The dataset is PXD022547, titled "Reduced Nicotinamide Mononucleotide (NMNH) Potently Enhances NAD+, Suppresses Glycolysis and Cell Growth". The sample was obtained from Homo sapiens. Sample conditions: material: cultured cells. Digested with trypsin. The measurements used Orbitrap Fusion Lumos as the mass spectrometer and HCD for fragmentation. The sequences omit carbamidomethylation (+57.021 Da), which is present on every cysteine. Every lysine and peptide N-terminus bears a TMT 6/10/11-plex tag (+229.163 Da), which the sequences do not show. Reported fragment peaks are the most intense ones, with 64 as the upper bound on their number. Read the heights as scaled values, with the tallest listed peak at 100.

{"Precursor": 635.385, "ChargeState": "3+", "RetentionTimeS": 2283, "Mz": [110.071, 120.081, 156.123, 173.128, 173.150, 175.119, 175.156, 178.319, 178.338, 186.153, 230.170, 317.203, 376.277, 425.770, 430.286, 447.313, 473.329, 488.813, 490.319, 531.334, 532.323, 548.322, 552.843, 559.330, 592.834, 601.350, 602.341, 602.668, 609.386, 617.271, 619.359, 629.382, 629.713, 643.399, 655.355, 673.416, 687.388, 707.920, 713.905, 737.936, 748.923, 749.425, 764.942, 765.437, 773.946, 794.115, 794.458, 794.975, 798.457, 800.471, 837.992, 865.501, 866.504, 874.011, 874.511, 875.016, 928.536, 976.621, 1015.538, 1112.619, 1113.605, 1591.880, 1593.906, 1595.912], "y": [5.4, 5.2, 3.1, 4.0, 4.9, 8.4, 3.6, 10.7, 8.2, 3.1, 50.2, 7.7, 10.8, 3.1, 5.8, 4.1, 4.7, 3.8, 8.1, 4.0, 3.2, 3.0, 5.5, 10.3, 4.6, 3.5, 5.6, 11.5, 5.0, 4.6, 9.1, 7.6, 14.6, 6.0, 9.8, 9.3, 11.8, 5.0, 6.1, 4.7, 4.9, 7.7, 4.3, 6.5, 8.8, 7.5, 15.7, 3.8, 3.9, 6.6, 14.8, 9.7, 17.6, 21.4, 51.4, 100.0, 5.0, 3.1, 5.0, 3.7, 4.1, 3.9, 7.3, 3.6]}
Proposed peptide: SLEQLQKENK
Reliability: 99%
Modifications: only the fixed ones
Formula: C75[13C]12H149N18[15N]3O25
Theoretical neutral mass: 1903.1347 Da
Explained intensity: 33%
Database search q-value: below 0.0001
Source protein: Nuclear mitotic apparatus protein 1 (NUMA1, Q14980)
Residues: 1637-1646
Neutral mass: 1903.133 Da
Interpreted peaks: 376.277 y(1), 490.319 y(2), 619.359 y(3), 976.621 y(4), 488.813 y(4)²⁺, 552.843 y(5)²⁺, 609.386 y(6)²⁺, 673.416 y(7)²⁺, 737.936 y(8)²⁺, 317.203 b(1), 430.286 b(2), 559.330 b(3), 687.388 b(4), 800.471 b(5), 928.536 b(6), 643.399 b(7)²⁺, 707.920 b(8)²⁺, 764.942 b(9)²⁺, 601.350 y(3)-H2O, 602.341 y(3)-NH3, 531.334 a(3), 629.382 precursor-H2O³⁺, 629.713 precursor-NH3³⁺, 230.170 whole tag